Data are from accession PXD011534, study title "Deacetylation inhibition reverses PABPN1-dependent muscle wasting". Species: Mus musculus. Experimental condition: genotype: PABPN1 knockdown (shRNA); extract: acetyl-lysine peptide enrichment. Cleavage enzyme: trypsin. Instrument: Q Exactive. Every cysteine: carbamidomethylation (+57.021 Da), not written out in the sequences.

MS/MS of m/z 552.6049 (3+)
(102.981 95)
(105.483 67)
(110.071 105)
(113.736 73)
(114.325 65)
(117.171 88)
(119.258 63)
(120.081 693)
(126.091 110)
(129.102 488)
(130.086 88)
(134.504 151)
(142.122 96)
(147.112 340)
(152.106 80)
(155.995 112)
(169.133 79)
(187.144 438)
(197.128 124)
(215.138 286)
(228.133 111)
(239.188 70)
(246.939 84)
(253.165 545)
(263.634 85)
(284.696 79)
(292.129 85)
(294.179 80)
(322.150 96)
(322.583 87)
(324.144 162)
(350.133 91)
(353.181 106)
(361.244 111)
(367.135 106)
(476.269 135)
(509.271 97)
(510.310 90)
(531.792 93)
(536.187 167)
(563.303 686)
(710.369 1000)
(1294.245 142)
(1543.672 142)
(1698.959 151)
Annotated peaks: 147.112: y1, 294.179: y2, 215.138: b2, 710.369: b7, 129.102: y1-H2O, 130.086: y1-NH3, 197.128: b2-H2O, 187.144: a2, 228.133: int(GAV), 110.071: H immonium, 120.081: F immonium, 126.091: K(ac)-NH3 immonium
Putative peptide: LTGAVMHYGNM[+15.9949]K[+42.0106]FK as its M+1 isotope (confidence 35%) / LTGAVM[+15.9949]HYGNMK[+42.0106]FK as its M+1 isotope (confidence 15%)
Same sequence; the site is what is uncertain.
Neutral mass: 1654.793 Da (M+1 peak)